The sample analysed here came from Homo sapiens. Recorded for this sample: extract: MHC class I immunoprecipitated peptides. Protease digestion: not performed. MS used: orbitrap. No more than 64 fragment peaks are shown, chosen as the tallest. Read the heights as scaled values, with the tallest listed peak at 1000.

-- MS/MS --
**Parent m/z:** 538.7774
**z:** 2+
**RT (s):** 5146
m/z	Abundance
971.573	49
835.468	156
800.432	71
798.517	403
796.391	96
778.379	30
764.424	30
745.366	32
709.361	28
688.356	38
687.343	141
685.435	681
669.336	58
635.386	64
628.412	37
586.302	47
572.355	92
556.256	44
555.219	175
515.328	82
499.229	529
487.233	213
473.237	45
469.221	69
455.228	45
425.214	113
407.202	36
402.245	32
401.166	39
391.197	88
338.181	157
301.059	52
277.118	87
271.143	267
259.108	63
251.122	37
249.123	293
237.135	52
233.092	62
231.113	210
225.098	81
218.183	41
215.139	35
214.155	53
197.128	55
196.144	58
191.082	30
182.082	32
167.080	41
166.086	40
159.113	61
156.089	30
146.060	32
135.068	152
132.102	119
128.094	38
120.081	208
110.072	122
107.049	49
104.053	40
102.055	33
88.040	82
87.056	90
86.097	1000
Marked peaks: 86.097 -> imm(L/I) | 102.055 -> a1 | 104.053 -> imm(M) | 110.072 -> imm(H) | 120.081 -> imm(F) | 132.102 -> y1 | 249.123 -> a2 | 259.108 -> b2-H2O | 277.118 -> b2 | 338.181 -> int(TVH) | 425.214 -> int(TVHS) | 469.221 -> y4-H2O | 487.233 -> y4 | 586.302 -> y5 | 669.336 -> y6-H2O | 687.343 -> y6 | 709.361 -> b6-H2O | 796.391 -> b7-H2O | 800.432 -> y7
Putative IDs:
1. EFITVHSML, probability 99%
Elemental formula: C49H77N11O14S
Calculated monoisotopic mass: 1075.5372 Da
Error: +2.8 ppm
Matched intensity: 40%
Bonds covered: 5 of 8
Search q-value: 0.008
Protein: Transforming growth factor-beta receptor-associated protein 1 (TGFBRAP1, Q8WUH2)
Position in protein: 266-274
Organism: Homo sapiens
Precursor neutral mass: 1075.540 Da
Order not fixed by the main ion series: E1-F2, H6-M8
Probable co-eluting peptide: NYIGLINRI, charge 2, m/z 538.32; its peaks: 391.197 -> b3 | 402.245 -> y3 | 515.328 -> y4 | 628.412 -> y5 | 685.435 -> y6 | 798.517 -> y7